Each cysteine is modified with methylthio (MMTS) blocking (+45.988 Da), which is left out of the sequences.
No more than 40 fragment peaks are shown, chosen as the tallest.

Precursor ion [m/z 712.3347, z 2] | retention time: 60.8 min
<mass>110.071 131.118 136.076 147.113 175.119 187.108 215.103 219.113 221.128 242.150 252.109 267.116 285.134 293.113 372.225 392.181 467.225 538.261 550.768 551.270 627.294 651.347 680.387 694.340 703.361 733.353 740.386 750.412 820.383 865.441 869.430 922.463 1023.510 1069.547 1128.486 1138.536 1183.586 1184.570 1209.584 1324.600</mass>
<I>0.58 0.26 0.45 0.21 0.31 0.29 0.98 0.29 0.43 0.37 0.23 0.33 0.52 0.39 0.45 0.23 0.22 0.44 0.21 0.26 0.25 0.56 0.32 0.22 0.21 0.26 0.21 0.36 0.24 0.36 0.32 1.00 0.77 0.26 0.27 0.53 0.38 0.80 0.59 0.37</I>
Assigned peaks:
* 175.119 = y1 +R
* 467.225 = y3 +YE
* 538.261 = y4 +A
* 651.347 = y5 +L
* 750.412 = y6 +V
* 865.441 = y7 +D
* 922.463 = y8 +G
* 1023.510 = y9 +T
* 1138.536 = y10 +D
* 1209.584 = y11 +A
* 1324.600 = y12 +D
* 215.103 = b2 +VD
* 187.108 = a2
* 293.113 = internal-YE
* 136.076 = immonium Y
Peptide call: VDADTGDVLAYER
Confidence in the match: very likely
PTMs: none
Intensity explained: 49%
Organism: Rattus norvegicus
Measured neutral mass: 1422.655 Da

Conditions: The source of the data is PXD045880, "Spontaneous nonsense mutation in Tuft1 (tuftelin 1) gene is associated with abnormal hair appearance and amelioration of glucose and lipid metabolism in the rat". This one is from Rattus norvegicus. Sample conditions: strain: BXH6 recombinant inbred; material: liver; genotype: Tuft1 nonsense mutant. enzyme=trypsin. Fragmentation: HCD; instrument: Orbitrap Exploris 480.